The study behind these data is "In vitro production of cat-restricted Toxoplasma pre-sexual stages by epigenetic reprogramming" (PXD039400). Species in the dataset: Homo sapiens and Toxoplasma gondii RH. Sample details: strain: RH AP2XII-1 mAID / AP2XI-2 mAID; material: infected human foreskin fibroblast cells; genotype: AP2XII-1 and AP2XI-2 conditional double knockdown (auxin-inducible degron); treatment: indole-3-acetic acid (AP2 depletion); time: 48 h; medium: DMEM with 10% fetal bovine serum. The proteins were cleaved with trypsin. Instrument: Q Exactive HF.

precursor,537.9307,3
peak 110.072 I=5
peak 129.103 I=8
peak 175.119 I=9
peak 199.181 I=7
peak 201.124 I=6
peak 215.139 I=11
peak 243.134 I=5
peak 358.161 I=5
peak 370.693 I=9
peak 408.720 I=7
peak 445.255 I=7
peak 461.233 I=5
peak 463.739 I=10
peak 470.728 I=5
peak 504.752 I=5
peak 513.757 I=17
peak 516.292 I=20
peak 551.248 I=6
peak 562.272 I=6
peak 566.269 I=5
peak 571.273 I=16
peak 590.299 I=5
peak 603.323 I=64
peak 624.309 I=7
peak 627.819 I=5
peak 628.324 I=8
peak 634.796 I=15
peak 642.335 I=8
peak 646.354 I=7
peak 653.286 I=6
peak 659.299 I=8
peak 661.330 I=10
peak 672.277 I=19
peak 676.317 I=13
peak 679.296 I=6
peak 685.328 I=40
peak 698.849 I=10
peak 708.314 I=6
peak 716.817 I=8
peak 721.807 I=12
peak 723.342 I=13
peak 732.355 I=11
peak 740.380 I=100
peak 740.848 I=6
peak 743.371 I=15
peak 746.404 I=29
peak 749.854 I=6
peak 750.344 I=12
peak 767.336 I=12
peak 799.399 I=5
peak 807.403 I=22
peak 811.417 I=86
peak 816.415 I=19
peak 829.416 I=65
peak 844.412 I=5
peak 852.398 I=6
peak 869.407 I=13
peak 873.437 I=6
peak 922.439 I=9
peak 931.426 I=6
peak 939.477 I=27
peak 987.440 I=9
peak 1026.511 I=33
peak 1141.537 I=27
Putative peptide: IEDLN(deam)SQAHSAAAQR, 0.99
Mods: deamidation on N5
Monoisotopic mass: 1610.7649 Da
Precursor mass error: +3.4 ppm
Cleavages seen: 12 of 14
Species: Toxoplasma gondii
Observed mass: 1610.770 Da
Marked peaks:
mz,ion
175.119,y1
445.255,y4
516.292,y5
603.323,y6
740.380,y7
370.693,y7^2
811.417,y8
939.477,y9
1026.511,y10
513.757,y10^2
1141.537,y11
571.273,y11^2
627.819,y12^2
685.328,y13^2
749.854,y14^2
243.134,b2
358.161,b3
461.233,y9-H2O^2
504.752,y10-H2O^2
562.272,y11-H2O^2
676.317,y13-H2O^2
740.848,y14-H2O^2
215.139,a2
110.072,imm H